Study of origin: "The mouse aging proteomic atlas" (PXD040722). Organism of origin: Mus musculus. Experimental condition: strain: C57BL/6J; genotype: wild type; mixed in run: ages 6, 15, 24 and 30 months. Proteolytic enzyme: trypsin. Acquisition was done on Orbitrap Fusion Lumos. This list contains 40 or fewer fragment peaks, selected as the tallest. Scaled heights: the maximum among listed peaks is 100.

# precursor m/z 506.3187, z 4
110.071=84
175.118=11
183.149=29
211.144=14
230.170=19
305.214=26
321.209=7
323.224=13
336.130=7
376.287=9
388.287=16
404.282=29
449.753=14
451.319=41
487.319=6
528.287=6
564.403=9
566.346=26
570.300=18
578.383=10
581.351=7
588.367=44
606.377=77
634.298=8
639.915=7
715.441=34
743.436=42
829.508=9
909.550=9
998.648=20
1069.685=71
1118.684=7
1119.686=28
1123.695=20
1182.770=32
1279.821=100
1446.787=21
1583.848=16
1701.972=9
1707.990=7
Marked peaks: 451.319 is y1 +K(tmtpro); 566.346 is y2 +D; 998.648 is y3 +K(tmtpro); 1069.685 is y4 +A; 1182.770 is y5 +L; 1279.821 is y6 +P; 404.282 is b1 +(tmtpro)-V; 606.377 is b3 +TT; 743.436 is b4 +H; 487.319 is b2-H2O; 588.367 is b3-H2O; 376.287 is a1; 578.383 is a3; 715.441 is a4; 183.149 is internal PL-CO; 211.144 is internal PL; 829.508 is internal PLAK(tmtpro)D; 110.071 is H immonium; 305.214 is tag ion
Putative peptide: (tmtpro)-VTTHPLAK(tmtpro)DK(tmtpro), very high
Modifications: a TMTpro tag on the N-terminus, a TMTpro tag on K8 and a TMTpro tag on K10
Monoisotopic mass: 2021.2455 Da
Precursor mass error: +0.1 ppm
Protein: Parkinson disease protein 7 homolog (Park7, Q99LX0)
Protein's organism: Mus musculus
Precursor neutral mass: 2021.246 Da
Order not shown by the fragments: none